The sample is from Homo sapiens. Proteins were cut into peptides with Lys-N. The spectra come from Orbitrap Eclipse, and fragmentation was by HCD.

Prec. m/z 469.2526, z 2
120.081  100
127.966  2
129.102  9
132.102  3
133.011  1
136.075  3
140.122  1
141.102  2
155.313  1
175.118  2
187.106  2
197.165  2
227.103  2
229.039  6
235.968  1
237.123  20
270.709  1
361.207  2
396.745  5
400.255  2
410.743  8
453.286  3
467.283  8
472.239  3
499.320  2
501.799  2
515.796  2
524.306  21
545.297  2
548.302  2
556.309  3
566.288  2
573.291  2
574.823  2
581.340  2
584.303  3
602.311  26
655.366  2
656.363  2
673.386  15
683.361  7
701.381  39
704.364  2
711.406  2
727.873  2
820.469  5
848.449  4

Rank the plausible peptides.
  KTGISDVFA | very strong, 99%

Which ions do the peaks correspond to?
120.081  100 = imm F
127.966  2 = ?
129.102  9 = ?
132.102  3 = ?
133.011  1 = ?
136.075  3 = ?
140.122  1 = ?
141.102  2 = ?
155.313  1 = ?
175.118  2 = ?
187.106  2 = ?
197.165  2 = ?
227.103  2 = ?
229.039  6 = ?
235.968  1 = ?
237.123  20 = y2
270.709  1 = ?
361.207  2 = ?
396.745  5 = ?
400.255  2 = b4
410.743  8 = ?
453.286  3 = ?
467.283  8 = ?
472.239  3 = ?
499.320  2 = ?
501.799  2 = ?
515.796  2 = ?
524.306  21 = ?
545.297  2 = ?
548.302  2 = ?
556.309  3 = ?
566.288  2 = ?
573.291  2 = ?
574.823  2 = ?
581.340  2 = ?
584.303  3 = b6-H2O
602.311  26 = b6
655.366  2 = ?
656.363  2 = ?
673.386  15 = a7
683.361  7 = ?
701.381  39 = b7
704.364  2 = ?
711.406  2 = ?
727.873  2 = ?
820.469  5 = ?
848.449  4 = b8

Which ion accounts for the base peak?
mz=120.081; ion=imm F; description=the immonium ion of phenylalanine